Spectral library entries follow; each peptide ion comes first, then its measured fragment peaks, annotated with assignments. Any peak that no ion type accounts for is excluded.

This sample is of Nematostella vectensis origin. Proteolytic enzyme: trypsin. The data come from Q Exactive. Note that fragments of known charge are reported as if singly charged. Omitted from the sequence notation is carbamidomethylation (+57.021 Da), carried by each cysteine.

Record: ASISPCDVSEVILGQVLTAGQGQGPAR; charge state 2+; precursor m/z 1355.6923
> 228.135 ... 232 (int(QV))
> 254.149 ... 197 (b3-H2O)
> 258.090 ... 601 (int(PC))
> 343.208 ... 183 (y3)
> 373.118 ... 1420 (int(PCD))
> 400.231 ... 1287 (y4)
> 460.149 ... 239 (int(SPCD))
> 472.186 ... 1565 (int(PCDV))
> 559.217 ... 814 (int(PCDVS))
> 585.312 ... 1802 (y6)
> 688.260 ... 516 (int(PCDVSE))
> 731.306 ... 206 (b7)
> 770.392 ... 4246 (y8)
> 812.359 ... 992 (b8-H2O)
> 841.426 ... 2871 (y9)
> 942.475 ... 3801 (y10)
> 1055.558 ... 4456 (y11)
> 1127.508 ... 768 (b11-H2O)
> 1145.513 ... 888 (b11)
> 1154.624 ... 2681 (y12)
> 1176.610 ... 544 (y23++)
> 1240.588 ... 555 (b12-H2O)
> 1282.679 ... 1812 (y13)
> 1339.707 ... 10000 (y14)
> 1371.682 ... 240 (b13)
> 1452.791 ... 5757 (y15)
> 1565.876 ... 4773 (y16)
> 1664.938 ... 2080 (y17)
> 1793.971 ... 754 (y18)
> 1881.033 ... 1318 (y19)
> 1882.022 ... 2690 (y19 isotope)
> 2352.192 ... 2188 (y23)
Probability correct: 0.99

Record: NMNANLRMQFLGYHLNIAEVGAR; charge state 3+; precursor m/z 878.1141
> 218.096 ... 163 (a2)
> 246.090 ... 175 (b2)
> 251.151 ... 101 (int(HL))
> 402.246 ... 335 (y4)
> 531.290 ... 162 (y5)
> 602.329 ... 530 (y6)
> 650.346 ... 120 (y12++)
> 715.411 ... 320 (y7)
> 829.452 ... 1492 (y8)
> 942.536 ... 1379 (y9)
> 1073.504 ... 222 (b9)
> 1079.595 ... 1200 (y10)
> 1220.574 ... 310 (b10)
> 1242.658 ... 128 (y11)
> 1299.678 ... 333 (y12)
> 1333.653 ... 152 (b11)
> 1390.673 ... 311 (b12)
> 1412.761 ... 153 (y13)
> 1525.731 ... 239 (a13)
> 1553.733 ... 1138 (b13)
> 1662.796 ... 509 (a14)
> 1672.778 ... 227 (b14-H2O)
> 1690.792 ... 1094 (b14)
> 1775.881 ... 142 (a15)
> 1803.876 ... 503 (b15)
> 1917.920 ... 674 (b16)
> 1975.028 ... 108 (y17)
> 2031.014 ... 382 (b17)
> 2102.032 ... 143 (b18)
> 2202.162 ... 186 (y19)
> 2231.080 ... 394 (b19)
> 2273.205 ... 285 (y20)
> 2370.196 ... 208 (y21-NH3)
> 2387.234 ... 1060 (y21)
> 2518.257 ... 187 (y22)
> 2632.317 ... 10000 (precursor)
Probability correct: 0.99

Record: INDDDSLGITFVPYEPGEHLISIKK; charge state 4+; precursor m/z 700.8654
> 197.128 ... 176 (int(VP))
> 215.139 ... 152 (int(IT))
> 221.128 ... 429 (int(TF-CO))
> 228.135 ... 260 (b2)
> 233.128 ... 977 (int(PY-CO))
> 249.123 ... 665 (int(TF))
> 261.123 ... 1014 (int(PY))
> 275.208 ... 260 (y2)
> 293.112 ... 157 (int(YE))
> 390.165 ... 1438 (int(PYE))
> 475.324 ... 334 (y4)
> 642.230 ... 149 (b6-H2O)
> 647.349 ... 282 (int(PGEHLI))
> 660.246 ... 218 (b6)
> 707.393 ... 262 (y12++)
> 773.333 ... 168 (b7)
> 812.340 ... 402 (b8-H2O)
> 830.347 ... 629 (b8)
> 838.550 ... 356 (y7)
> 943.445 ... 240 (b9)
> 1026.474 ... 1901 (b10-H2O)
> 1044.481 ... 372 (b10)
> 1121.668 ... 4761 (y10)
> 1232.696 ... 895 (y11-H2O)
> 1250.710 ... 751 (y11)
> 1492.808 ... 396 (y13-H2O)
> 1510.825 ... 10000 (y13)
> 1609.887 ... 942 (y14)
> 1858.009 ... 262 (y16)
Probability correct: 0.99

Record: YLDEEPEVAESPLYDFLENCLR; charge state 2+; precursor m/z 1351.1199
> 199.108 ... 361 (int(EP-CO))
> 217.084 ... 231 (int(ES))
> 227.103 ... 1401 (int(EP))
> 245.076 ... 1135 (int(DE))
> 249.159 ... 1015 (a2)
> 259.092 ... 323 (int(EE))
> 277.155 ... 414 (b2)
> 326.172 ... 1931 (int(PEV))
> 374.119 ... 2505 (int(DEE))
> 392.181 ... 1196 (b3)
> 397.208 ... 261 (int(PEVA))
> 448.235 ... 243 (y3)
> 487.202 ... 318 (int(LDEE))
> 526.250 ... 357 (int(PEVAE))
> 562.279 ... 1510 (y4)
> 613.282 ... 390 (int(PEVAES))
> 622.270 ... 287 (a5)
> 650.265 ... 1389 (b5)
> 691.322 ... 990 (y5)
> 804.400 ... 1021 (y6)
> 951.473 ... 2430 (y7)
> 975.430 ... 787 (b8)
> 1017.986 ... 307 (y17-NH3++)
> 1026.485 ... 1364 (y17++)
> 1066.494 ... 1835 (y8)
> 1229.567 ... 1664 (y9)
> 1439.702 ... 8408 (y11)
> 1526.720 ... 2654 (y12)
> 1655.781 ... 4265 (y13)
> 1726.802 ... 10000 (y14)
> 2051.975 ... 6074 (y17)
Probability correct: 0.99

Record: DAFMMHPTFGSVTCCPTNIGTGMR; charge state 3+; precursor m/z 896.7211
> 216.098 ... 426 (int(TN))
> 262.086 ... 517 (int(TC))
> 313.151 ... 363 (int(PTN))
> 321.068 ... 302 (int(CC))
> 334.140 ... 787 (b3)
> 363.180 ... 403 (y3)
> 464.230 ... 515 (y4)
> 465.179 ... 339 (b4)
> 521.247 ... 3259 (y5)
> 634.336 ... 1014 (y6)
> 705.283 ... 456 (a6)
> 733.278 ... 1774 (b6)
> 748.376 ... 1111 (y7)
> 830.326 ... 290 (b7)
> 849.424 ... 937 (y8)
> 928.457 ... 1088 (y9-H2O)
> 946.476 ... 10000 (y9)
> 1078.448 ... 426 (b9)
> 1089.481 ... 466 (y10-NH3)
> 1106.506 ... 3982 (y10)
> 1135.473 ... 362 (b10)
> 1204.489 ... 1895 (b11-H2O)
> 1222.502 ... 1644 (b11)
> 1266.540 ... 1786 (y11)
> 1303.558 ... 947 (b12-H2O)
> 1321.570 ... 1204 (b12)
> 1367.585 ... 1312 (y12)
> 1404.608 ... 1089 (b13-H2O)
> 1422.619 ... 1146 (b13)
> 1582.642 ... 460 (b14)
Probability correct: 0.99